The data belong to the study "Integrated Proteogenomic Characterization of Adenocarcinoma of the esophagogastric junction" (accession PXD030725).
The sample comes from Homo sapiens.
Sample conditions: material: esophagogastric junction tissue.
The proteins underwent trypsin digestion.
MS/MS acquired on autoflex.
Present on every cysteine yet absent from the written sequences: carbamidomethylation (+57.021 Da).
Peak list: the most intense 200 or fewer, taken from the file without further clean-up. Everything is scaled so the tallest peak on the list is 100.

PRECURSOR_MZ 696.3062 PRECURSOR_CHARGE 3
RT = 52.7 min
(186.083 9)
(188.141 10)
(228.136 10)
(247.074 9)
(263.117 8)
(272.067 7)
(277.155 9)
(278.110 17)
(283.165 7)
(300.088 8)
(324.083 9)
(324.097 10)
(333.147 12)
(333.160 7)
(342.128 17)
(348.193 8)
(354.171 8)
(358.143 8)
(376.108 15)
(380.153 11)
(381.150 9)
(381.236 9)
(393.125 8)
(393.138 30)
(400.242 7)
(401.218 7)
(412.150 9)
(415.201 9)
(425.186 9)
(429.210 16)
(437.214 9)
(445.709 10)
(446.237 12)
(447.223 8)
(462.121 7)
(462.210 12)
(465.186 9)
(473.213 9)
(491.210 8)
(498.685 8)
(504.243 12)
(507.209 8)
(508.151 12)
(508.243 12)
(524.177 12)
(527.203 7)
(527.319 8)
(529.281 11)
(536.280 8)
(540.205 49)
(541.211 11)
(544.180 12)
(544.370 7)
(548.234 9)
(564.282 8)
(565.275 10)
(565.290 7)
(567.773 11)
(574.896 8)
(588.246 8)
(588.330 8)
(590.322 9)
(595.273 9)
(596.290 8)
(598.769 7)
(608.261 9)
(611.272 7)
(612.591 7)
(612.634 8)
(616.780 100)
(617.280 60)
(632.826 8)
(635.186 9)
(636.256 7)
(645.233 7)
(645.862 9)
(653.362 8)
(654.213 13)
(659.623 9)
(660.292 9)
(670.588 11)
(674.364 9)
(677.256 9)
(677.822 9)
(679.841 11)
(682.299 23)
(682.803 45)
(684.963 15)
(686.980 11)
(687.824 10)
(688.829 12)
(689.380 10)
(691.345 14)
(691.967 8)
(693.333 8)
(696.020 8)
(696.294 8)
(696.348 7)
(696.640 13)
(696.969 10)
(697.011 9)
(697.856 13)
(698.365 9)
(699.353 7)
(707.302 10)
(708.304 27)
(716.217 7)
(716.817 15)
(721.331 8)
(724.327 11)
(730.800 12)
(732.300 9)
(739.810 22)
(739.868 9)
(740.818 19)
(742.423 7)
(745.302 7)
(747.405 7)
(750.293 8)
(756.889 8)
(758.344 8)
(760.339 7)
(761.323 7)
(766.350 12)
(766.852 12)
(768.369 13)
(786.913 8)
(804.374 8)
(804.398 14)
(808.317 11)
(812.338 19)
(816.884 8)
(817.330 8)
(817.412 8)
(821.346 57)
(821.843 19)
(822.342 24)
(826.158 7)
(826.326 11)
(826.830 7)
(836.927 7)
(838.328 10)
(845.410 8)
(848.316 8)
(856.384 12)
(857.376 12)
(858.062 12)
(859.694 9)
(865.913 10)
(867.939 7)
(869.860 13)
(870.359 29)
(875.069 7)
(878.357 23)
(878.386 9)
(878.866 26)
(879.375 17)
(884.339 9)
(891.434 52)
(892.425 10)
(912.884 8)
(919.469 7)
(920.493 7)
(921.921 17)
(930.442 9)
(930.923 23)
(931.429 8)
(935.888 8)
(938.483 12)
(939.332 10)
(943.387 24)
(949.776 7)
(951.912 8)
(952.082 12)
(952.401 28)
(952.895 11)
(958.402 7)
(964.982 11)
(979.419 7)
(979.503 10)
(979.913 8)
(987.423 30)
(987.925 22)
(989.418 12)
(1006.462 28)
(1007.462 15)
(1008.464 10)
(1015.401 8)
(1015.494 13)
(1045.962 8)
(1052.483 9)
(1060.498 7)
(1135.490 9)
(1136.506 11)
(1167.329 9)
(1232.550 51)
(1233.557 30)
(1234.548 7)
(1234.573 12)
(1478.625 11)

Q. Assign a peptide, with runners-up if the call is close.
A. IAFNYDMPEDSDTYLHR
Confidence: high, 99%

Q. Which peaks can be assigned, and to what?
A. 588.330 -> y(4)+ | 689.380 -> y(5)+ | 804.398 -> y(6)+ | 891.434 -> y(7)+ | 1006.462 -> y(8)+ | 1135.490 -> y(9)+ | 1232.550 -> y(10)+ | 616.780 -> y(10)++ | 682.299 -> y(11)++ | 1478.625 -> y(12)+ | 739.810 -> y(12)++ | 821.346 -> y(13)++ | 878.357 -> y(14)++ | 951.912 -> y(15)++ | 987.423 -> y(16)++ | 446.237 -> b(4)+ | 724.327 -> b(6)+ | 437.214 -> y(7)-H2O++ | 989.418 -> y(8)-NH3+ | 608.261 -> y(10)-NH3++ | 730.800 -> y(12)-H2O++ | 812.338 -> y(13)-H2O++ | 869.860 -> y(14)-NH3++ | 943.387 -> y(15)-NH3++ | 429.210 -> b(4)-NH3+ | 707.302 -> b(6)-NH3+ | 838.328 -> b(7)-NH3+ | 342.128 -> int. PED | 358.143 -> int. MPE | 393.138 -> int. NYD | 524.177 -> int. NYDM | 540.205 -> int. FNYD | 645.233 -> int. PEDSDT | 541.211 -> int. FNYD isotope | 617.280 -> y(10)++ isotope | 821.843 -> y(13)++ isotope | 822.342 -> y(13)++ 2nd isotope | 878.866 -> y(14)++ isotope | 879.375 -> y(14)++ 2nd isotope | 987.925 -> y(16)++ isotope | 1007.462 -> y(8)+ isotope | 1008.464 -> y(8)+ 2nd isotope | 1233.557 -> y(10)+ isotope

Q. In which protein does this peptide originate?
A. Spliceosome RNA helicase DDX39B (DDX39B, Q13838), residues 358 to 374.

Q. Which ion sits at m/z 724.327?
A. m/z 724.327 is due to b(6)+, that is, the first 6 residues (IAFNYD), charge 1+.

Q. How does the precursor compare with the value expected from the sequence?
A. Since the calculated m/z is 696.3107, the error works out to -6.4 ppm.